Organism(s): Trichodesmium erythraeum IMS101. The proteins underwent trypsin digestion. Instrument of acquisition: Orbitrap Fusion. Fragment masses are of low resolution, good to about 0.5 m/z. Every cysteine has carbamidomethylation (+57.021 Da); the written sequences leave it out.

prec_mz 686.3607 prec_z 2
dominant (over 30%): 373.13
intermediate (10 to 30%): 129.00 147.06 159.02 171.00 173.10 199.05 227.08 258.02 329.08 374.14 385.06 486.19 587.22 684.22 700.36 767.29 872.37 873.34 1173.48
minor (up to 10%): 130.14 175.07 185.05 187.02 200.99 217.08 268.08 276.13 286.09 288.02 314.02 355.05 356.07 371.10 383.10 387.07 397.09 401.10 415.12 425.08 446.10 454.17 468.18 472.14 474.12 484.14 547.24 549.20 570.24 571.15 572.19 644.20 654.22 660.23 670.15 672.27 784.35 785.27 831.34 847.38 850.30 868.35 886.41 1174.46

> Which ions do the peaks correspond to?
{"y1 +K": 147.06, "y2 +E": 276.13, "y3 +P": 373.13, "y6 +LTI": 700.36, "y10": 1173.48, "b2 +TP": 199.05, "b3 +S": 286.09, "b4 +E": 415.12, "b6 +AW": 672.27, "y1-H2O": 129.00, "y3-H2O": 355.05, "y5-NH3": 570.24, "b3-H2O": 268.08, "b4-H2O": 397.09, "b6-H2O": 654.22, "b7-H2O": 767.29, "a2": 171.00, "a4": 387.07, "a6": 644.20, "a3 or y2-H2O": 258.02, "b5 or y4": 486.19, "y5 or y10++": 587.22, "y7 or b8": 886.41, "Imm-W": 159.02, "y3 iso1": 374.14, "y10 iso1": 1174.46}

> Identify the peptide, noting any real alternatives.
TPSEAWLTIPEK
Estimated probability: 99%

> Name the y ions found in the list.
y1, y2, y3, y6 and y10.

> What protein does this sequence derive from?
Photosystem II CP47 reaction center protein (psbB, Q10VU0), residues 297 to 308.

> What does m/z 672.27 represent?
That peak, m/z 672.27, is b6: the first 6 residues (TPSEAW), charge 1+.

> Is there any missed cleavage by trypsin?
Count: 0.